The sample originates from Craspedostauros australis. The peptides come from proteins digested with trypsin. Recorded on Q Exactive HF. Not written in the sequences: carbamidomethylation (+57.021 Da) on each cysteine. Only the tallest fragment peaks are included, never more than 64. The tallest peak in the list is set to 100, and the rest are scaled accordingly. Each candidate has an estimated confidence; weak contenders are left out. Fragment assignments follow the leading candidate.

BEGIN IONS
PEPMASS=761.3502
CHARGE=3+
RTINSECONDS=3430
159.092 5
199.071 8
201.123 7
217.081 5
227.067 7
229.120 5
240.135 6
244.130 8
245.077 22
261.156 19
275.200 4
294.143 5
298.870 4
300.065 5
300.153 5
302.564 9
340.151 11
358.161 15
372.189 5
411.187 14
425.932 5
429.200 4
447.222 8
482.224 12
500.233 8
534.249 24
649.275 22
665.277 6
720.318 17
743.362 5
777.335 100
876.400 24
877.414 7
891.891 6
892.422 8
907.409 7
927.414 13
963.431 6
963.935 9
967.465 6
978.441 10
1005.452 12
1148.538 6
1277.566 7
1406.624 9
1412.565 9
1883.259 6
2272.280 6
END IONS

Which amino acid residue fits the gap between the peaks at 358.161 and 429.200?
The observed gap, 71.039, agrees with the residue mass of alanine (A), 71.037.

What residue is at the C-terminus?
K = lysine.

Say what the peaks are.
a2	217.081
b2-H2O	227.067
y2-NH3	244.130
b2	245.077
y2	261.156
int(DLA)	300.153
b3-H2O	340.151
b3	358.161
y3-H2O	372.189
b4-H2O	411.187
b4	429.200
y4	447.222
b5-H2O	482.224
b5	500.233
y5	534.249
y6	649.275
y7	720.318
y8	777.335
y9	876.400
y16^2	891.891
y17^2	927.414
b9-H2O	967.465
y10	1005.452
b10	1148.538
b11	1277.566
b12	1406.624
y13	1412.565

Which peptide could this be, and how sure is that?
EDLAALEKDYEEVGADSGENK
Estimated probability: 0.99

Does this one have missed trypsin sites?
1: after K8.

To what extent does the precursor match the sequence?
m/z calculated: 761.3484. Resulting error: +2.4 ppm.

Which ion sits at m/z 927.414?
m/z 927.414 is due to y17^2, that is, the last 17 residues (ALEKDYEEVGADSGENK), charge 2+.

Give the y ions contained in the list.
y2, y4, y5, y6, y7, y8, y9, y10, y13, y16 and y17.